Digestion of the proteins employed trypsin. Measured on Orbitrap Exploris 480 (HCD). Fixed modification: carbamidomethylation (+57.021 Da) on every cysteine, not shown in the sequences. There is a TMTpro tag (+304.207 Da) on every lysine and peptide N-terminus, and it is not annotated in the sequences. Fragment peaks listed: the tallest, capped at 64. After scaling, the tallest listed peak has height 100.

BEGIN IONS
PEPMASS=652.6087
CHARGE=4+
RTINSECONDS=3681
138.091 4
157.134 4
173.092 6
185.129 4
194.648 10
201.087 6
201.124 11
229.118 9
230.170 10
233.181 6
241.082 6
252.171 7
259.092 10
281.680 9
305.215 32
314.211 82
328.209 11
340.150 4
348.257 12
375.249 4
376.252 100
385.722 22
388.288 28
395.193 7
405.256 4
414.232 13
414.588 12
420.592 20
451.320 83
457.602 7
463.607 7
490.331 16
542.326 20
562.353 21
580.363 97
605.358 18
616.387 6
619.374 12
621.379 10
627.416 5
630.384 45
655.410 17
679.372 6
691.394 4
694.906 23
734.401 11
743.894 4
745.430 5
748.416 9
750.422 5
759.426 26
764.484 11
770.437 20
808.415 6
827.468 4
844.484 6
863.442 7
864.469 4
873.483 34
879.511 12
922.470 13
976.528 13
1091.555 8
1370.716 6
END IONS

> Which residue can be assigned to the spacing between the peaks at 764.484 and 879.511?
A gap of 115.027 fits aspartate (D), residue mass 115.027.

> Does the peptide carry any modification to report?
Yes; phosphorylation on S3.

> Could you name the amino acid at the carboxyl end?
The residue is lysine (K).

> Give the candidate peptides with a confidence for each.
APS(ph)IDGKEELDLAEK, very high, 99%

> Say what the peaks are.
y1 = 451.32; y2 = 580.36; y4 = 764.48; y5 = 879.51; b1 = 376.25; b7^2+ = 679.37; b8^2+ = 743.89; b9^2+ = 808.42; b11^2+ = 922.47; y2-18 = 562.35; y2-18^2+ = 281.68; b3-98 = 542.33; b4-98 = 655.41; b5-98 = 770.44; b7-98^2+ = 630.38; b8-98^2+ = 694.91; b9-98^2+ = 759.43; b11-98^2+ = 873.48; a1 = 348.26; internal-LA-28 = 157.13; internal-AE-28 = 173.09; internal-LA = 185.13; internal-AE = 201.09; internal-ID-28 = 201.12; internal-ID = 229.12; internal-EE-18 = 241.08; internal-EE = 259.09; internal-GK = 490.33; internal-DGK = 605.36; internal-GKE = 619.37; internal-KEE = 691.39; internal-DGKE = 734.40; internal-GKEE = 748.42; intact tag = 305.22